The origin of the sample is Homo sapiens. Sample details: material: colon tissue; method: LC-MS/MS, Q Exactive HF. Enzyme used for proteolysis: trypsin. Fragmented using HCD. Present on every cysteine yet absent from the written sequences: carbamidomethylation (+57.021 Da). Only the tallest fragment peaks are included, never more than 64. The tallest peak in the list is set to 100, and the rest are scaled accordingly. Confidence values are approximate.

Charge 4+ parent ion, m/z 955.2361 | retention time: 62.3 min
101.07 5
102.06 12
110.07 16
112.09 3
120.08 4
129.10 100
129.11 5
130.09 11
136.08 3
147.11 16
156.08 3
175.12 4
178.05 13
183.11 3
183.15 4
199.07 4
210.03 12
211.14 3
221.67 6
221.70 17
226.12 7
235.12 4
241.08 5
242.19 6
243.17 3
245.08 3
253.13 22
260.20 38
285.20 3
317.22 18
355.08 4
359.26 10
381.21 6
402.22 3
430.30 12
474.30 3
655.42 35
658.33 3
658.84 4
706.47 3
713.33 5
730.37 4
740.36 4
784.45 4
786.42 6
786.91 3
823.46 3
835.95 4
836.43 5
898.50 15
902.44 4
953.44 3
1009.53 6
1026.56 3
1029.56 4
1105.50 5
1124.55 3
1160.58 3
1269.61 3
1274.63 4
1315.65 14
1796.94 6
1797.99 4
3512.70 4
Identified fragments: 147.11 [y1 +K], 260.20 [y2 +L], 317.22 [y3 +G], 430.30 [y4 +L], 655.42 [y6 +PQ], 784.45 [y7 +E], 898.50 [y8 +N], 1026.56 [y9 +Q], 706.47 [b6], 1274.63 [b23++], 129.10 [y1-H2O], 130.09 [y1-NH3], 242.19 [y2-H2O], 243.17 [y2-NH3], 1009.53 [y9-NH3], 101.07 [immonium Q], 102.06 [immonium E], 112.09 [immonium R-NH3], 129.11 [immonium R]
First choice: KRKPPVPLDWAEVQSQGEETNASDQQNEPQLGLK via the M+1 peak (confidence 85%)
Modifications: none
Molecular formula: C164H262N48O57
Bond coverage: 10 of 33
Organism: Homo sapiens
Measured neutral mass: 3816.915 Da (M+1 peak)
Stretches of unproven order: K1-V6, P7-S23, D24-Q25, P29-Q30